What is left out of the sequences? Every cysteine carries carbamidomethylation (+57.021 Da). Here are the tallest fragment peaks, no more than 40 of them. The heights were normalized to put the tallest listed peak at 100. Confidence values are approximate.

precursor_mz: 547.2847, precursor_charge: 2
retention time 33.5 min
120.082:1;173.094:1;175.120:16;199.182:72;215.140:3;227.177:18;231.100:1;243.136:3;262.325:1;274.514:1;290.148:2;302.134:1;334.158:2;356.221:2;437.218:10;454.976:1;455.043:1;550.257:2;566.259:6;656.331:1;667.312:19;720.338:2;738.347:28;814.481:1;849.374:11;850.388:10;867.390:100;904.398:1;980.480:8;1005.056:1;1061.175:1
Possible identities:
  LIEATEFDR	99%
PTMs: none; Molecular formula: C48H76N12O17; Monoisotopic mass: 1092.5451 Da; Mass error: +8.9 ppm; Matched intensity: 93%; Protein: TELO2-interacting protein 2 (TTI2, Q6NXR4); Precursor neutral mass: 1092.555 Da; Stretches of unproven order: none
Matched peaks:
120.082:1 = imm. F;173.094:1 = AT internal;175.120:16 = y1;199.182:72 = a2;215.140:3 = IE-CO internal;227.177:18 = b2;231.100:1 = TE internal;243.136:3 = IE internal;262.325:1 = unassigned;274.514:1 = unassigned;290.148:2 = y2;302.134:1 = unassigned;334.158:2 = y5++;356.221:2 = b3;437.218:10 = y3;454.976:1 = unassigned;455.043:1 = unassigned;550.257:2 = unassigned;566.259:6 = y4;656.331:1 = unassigned;667.312:19 = y5;720.338:2 = y6-H2O;738.347:28 = y6;814.481:1 = unassigned;849.374:11 = y7-H2O;850.388:10 = unassigned;867.390:100 = y7;904.398:1 = unassigned;980.480:8 = y8;1005.056:1 = unassigned;1061.175:1 = unassigned

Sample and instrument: Sample organism: Homo sapiens. Fragmented by HCD.